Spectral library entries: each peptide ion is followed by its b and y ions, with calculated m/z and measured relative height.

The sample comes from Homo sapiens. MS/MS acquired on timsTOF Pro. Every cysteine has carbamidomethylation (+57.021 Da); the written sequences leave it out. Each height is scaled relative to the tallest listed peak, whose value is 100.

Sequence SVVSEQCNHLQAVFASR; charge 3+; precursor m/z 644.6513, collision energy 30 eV
[
peak 480.257 I=55 = y4+
peak 579.325 I=58 = y5+
peak 650.362 I=7 = y6+
peak 677.314 I=17 = b12++
peak 715.852 I=80 = y12++
peak 778.421 I=54 = y7+
peak 780.373 I=66 = y13++
peak 823.889 I=100 = y14++
peak 835.901 I=20 = b15++
peak 873.423 I=56 = y15++
peak 891.505 I=51 = y8+
peak 1142.607 I=48 = y10+
]

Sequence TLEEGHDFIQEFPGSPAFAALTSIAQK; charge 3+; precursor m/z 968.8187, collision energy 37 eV
[
peak 346.208 I=52 = y3+
peak 546.325 I=48 = y5+
peak 585.775 I=26 = b10++
peak 609.348 I=55 = y12++
peak 647.372 I=49 = y6+
peak 650.296 I=34 = b11++
peak 723.830 I=76 = b12++
peak 729.901 I=69 = y15++
peak 782.332 I=37 = b7+
peak 800.868 I=100 = b14++
peak 803.435 I=72 = y16++
peak 831.493 I=58 = y8+
peak 844.384 I=95 = b15++
peak 867.957 I=69 = y17++
peak 902.531 I=43 = y9+
peak 928.429 I=77 = b17++
peak 929.400 I=36 = b8+
peak 1001.963 I=59 = b18++
peak 1042.484 I=25 = b9+
peak 1049.599 I=18 = y10+
peak 1129.542 I=59 = b21++
peak 1180.066 I=66 = b22++
peak 1217.689 I=11 = y12+
peak 1281.137 I=50 = y24++
peak 1299.585 I=33 = b11+
peak 1361.742 I=28 = y14+
peak 1446.654 I=31 = b12+
peak 1458.795 I=31 = y15+
]

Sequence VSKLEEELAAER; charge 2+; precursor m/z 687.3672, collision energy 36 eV
[
peak 428.287 I=62 = b4+
peak 446.236 I=71 = y4+
peak 559.320 I=32 = y5+
peak 688.362 I=100 = y6+
peak 817.405 I=54 = y7+
peak 946.448 I=52 = y8+
peak 1059.532 I=41 = y9+
]

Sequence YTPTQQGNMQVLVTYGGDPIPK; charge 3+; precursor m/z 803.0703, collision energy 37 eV
[
peak 454.302 I=72 = y4+
peak 580.322 I=70 = y11++
peak 591.277 I=100 = b5+
peak 683.372 I=42 = y7+
peak 846.436 I=57 = y8+
peak 890.400 I=74 = b8+
peak 947.483 I=44 = y9+
peak 1021.441 I=26 = b9+
peak 1046.552 I=26 = y10+
peak 1149.499 I=68 = b10+
peak 1159.636 I=35 = y11+
peak 1248.568 I=51 = b11+
]

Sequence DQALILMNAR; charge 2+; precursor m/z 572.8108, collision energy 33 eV
[
peak 315.130 I=30 = b3+
peak 428.214 I=53 = b4+
peak 491.239 I=54 = y4+
peak 541.298 I=36 = b5+
peak 604.324 I=41 = y5+
peak 717.408 I=100 = y6+
peak 830.492 I=75 = y7+
peak 901.529 I=65 = y8+
]

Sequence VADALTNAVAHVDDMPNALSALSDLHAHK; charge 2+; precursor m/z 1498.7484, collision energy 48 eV
[
peak 492.268 I=100 = y4+
peak 807.411 I=61 = y7+
peak 1078.564 I=42 = y10+
peak 1162.621 I=39 = b12+
peak 1277.648 I=42 = b13+
peak 1392.675 I=32 = b14+
]

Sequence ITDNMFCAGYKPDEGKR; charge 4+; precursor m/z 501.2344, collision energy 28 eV
[
peak 360.235 I=34 = y3+
peak 444.209 I=24 = b4+
peak 489.278 I=52 = y4+
peak 496.762 I=31 = y8++
peak 560.791 I=44 = y10++
peak 575.249 I=20 = b5+
peak 604.305 I=22 = y5+
peak 640.806 I=59 = y11++
peak 701.358 I=100 = y6+
peak 714.340 I=35 = y12++
peak 722.318 I=22 = b6+
peak 779.861 I=38 = y13++
peak 829.453 I=50 = y7+
peak 992.516 I=29 = y8+
peak 1049.537 I=21 = y9+
peak 1120.575 I=53 = y10+
peak 1280.605 I=11 = y11+
]

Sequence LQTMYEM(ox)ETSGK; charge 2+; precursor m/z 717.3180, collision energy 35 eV
[
peak 668.292 I=100 = y6+
peak 797.335 I=62 = y7+
peak 960.398 I=38 = y8+
peak 1091.438 I=75 = y9+
peak 1192.486 I=52 = y10+
]

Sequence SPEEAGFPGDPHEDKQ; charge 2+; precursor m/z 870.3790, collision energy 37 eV
[
peak 390.198 I=78 = y3+
peak 443.177 I=75 = b4+
peak 514.214 I=85 = b5+
peak 519.241 I=65 = y4+
peak 656.300 I=51 = y5+
peak 718.304 I=54 = b7+
peak 753.353 I=48 = y6+
peak 868.380 I=28 = y7+
peak 872.378 I=100 = b9+
peak 1022.454 I=45 = y9+
peak 1226.544 I=43 = y11+
]

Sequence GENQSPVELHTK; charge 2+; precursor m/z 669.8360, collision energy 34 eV
[
peak 248.160 I=88 = y2+
peak 385.219 I=85 = y3+
peak 498.303 I=100 = y4+
peak 627.346 I=40 = y5+
peak 841.369 I=45 = b8+
peak 954.453 I=25 = b9+
peak 1091.512 I=32 = b10+
peak 1192.559 I=22 = b11+
]